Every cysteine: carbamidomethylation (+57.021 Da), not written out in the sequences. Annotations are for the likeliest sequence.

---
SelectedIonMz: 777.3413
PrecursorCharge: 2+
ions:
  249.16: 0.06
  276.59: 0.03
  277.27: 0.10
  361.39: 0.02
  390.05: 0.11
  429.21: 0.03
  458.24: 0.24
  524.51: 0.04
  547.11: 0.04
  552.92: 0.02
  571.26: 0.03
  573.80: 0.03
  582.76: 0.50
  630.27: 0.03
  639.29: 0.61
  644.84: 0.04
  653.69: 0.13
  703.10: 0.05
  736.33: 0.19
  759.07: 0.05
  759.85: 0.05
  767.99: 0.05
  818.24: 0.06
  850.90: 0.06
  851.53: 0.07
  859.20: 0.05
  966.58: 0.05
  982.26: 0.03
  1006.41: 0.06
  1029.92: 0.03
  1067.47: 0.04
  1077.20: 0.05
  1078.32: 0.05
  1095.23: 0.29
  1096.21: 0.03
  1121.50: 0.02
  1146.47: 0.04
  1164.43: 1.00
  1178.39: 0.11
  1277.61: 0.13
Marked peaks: [(361.39, "y_3 +EGR"), (639.29, "y_5 +DY"), (736.33, "y_6 +P"), (851.53, "y_7 +D"), (1067.47, "y_9 +TD"), (1164.43, "y_10 +P"), (582.76, "y_10²⁺"), (1277.61, "y_11 +L"), (277.27, "b_2 +FE"), (390.05, "b_3 +L"), (818.24, "b_7"), (1146.47, "y_10-H2O"), (249.16, "a_2")]
Candidate: FELPTDDPDYEGR [0.99]
Modified residues: none; Chemical formula: C68H96N16O26; Monoisotopic mass: 1552.6682 Da; Mass error: -0.1 ppm; Explained intensity: 64%; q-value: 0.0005; Neutral mass: 1552.668 Da

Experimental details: The biological source of the sample is Oryza sativa. Experimental condition: material: undifferentiated cultured cells; extract: tryptic digest; fraction: SCX fraction 2. Digestion was done with trypsin. MS used: LTQ Orbitrap. The fragment scans are low resolution (about ±0.5 m/z).